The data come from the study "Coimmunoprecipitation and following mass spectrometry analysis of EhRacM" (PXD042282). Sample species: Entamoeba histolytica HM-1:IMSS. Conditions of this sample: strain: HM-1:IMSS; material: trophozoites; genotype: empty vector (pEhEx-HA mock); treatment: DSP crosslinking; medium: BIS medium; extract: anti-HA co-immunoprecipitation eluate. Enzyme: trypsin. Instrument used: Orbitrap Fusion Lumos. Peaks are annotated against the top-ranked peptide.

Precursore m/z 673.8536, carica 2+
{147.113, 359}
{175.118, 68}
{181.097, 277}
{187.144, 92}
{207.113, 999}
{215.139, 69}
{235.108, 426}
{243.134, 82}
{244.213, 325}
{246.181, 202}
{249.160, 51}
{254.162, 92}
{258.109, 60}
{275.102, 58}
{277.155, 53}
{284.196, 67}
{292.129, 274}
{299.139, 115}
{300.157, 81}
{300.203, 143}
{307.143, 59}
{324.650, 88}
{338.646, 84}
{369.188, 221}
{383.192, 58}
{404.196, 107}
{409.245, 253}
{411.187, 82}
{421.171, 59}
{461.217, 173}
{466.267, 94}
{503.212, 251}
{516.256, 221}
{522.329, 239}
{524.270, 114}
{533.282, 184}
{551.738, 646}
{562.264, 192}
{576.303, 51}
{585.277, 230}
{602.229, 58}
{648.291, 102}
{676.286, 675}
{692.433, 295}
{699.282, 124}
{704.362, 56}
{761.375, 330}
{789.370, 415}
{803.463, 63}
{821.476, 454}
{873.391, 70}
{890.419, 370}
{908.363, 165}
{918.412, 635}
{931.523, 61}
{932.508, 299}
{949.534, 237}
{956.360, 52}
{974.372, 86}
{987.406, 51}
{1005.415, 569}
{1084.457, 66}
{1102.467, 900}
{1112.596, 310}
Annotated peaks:
mz,ion
207.113,a2
821.476,y7
235.108,b2
147.113,y1
1112.596,y9
932.508,y8-17
692.433,y6
409.245,y3
522.329,y4
949.534,y8
246.181,y2
466.267,y8-18^2
300.157,internal EGI
284.196,internal GIL
803.463,y7-18
931.523,y8-18
421.171,internal YQE
Possible sequences:
1. AYYQEGILYVK | confident, 99%
Molecular formula: C65H95N13O18 | Monoisotopic mass: 1345.6918 Da | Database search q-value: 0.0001 | Protein's organism: Entamoeba histolytica | Precursor neutral mass: 1345.693 Da